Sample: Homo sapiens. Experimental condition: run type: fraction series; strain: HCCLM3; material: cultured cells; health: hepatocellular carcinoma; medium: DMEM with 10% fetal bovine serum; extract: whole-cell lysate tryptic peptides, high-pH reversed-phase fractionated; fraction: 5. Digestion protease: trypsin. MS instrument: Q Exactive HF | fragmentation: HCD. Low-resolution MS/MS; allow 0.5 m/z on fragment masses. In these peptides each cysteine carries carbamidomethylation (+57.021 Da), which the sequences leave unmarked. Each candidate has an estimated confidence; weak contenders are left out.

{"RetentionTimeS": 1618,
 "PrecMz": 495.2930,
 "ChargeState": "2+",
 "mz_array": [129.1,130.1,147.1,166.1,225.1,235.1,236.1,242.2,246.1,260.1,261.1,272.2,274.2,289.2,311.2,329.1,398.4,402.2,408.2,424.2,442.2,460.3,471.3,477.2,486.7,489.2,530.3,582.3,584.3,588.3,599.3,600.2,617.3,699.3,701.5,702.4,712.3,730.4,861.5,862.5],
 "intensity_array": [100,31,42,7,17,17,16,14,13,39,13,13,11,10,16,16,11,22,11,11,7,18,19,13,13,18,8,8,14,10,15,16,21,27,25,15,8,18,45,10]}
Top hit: KCIQSILK
Confidence in the match: near certain
Elemental formula: C43H80N12O12S | Theoretical neutral mass: 988.5739 Da | Error: -2.5 ppm | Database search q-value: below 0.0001 | Protein's organism: Homo sapiens | Residues the ladder does not order: none
Interpreted peaks:
ion	m/z
y1	147.1
y2	260.1
y4	460.3
y5	588.3
y6	701.5
y7	861.5
b2	289.2
b3	402.2
b4	530.3
b5	617.3
b6	730.4
y1-H2O	129.1
y2-H2O	242.2
y4-H2O	442.2
b2-NH3	272.2
b5-H2O	599.3
b5-NH3	600.2
b6-H2O	712.3
y6 isotope	702.4
y7 isotope	862.5